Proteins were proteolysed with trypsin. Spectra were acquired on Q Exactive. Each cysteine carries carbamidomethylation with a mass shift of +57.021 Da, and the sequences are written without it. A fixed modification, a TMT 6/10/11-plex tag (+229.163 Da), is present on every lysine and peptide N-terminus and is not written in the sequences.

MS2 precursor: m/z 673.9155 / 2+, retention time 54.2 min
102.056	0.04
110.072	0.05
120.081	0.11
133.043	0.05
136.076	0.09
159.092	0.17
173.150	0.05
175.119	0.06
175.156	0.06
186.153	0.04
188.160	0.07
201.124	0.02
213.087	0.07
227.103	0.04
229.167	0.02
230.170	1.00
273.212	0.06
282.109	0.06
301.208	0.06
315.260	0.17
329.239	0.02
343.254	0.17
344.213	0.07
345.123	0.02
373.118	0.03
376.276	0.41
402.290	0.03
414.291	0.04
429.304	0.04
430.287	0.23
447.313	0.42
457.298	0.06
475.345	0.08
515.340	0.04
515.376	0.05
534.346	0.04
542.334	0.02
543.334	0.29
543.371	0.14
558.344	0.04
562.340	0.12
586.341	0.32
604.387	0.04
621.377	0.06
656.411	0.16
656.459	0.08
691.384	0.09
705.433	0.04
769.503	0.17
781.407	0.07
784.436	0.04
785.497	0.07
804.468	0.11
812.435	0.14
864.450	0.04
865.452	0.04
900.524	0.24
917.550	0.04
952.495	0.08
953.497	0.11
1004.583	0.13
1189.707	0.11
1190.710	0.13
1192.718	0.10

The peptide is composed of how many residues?
Peptide length = 8 residues.

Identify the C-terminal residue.
K, lysine.

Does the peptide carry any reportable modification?
Modifications to report: none.

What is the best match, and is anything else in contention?
* ISLLEDAK - very high

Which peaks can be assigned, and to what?
| m/z | ion |
|---|---|
| 102.056 | imm. E |
| 230.170 | tag ion |
| 315.260 | a1 |
| 343.254 | b1 |
| 376.276 | y1 |
| 402.290 | a2 |
| 429.304 | y2-18 |
| 430.287 | b2 |
| 447.313 | y2 |
| 515.376 | a3 |
| 543.371 | b3 |
| 562.340 | y3 |
| 656.459 | b4 |
| 691.384 | y4 |
| 785.497 | b5 |
| 804.468 | y5 |
| 900.524 | b6 |
| 917.550 | y6 |
| 1004.583 | y7 |
Apparently also in the isolation window: NLEPEWTAAATEVK/3 at m/z 673.04, with b2 457.298, y2 475.345, b3 586.341, y3 604.387, y4 705.433, b5 812.435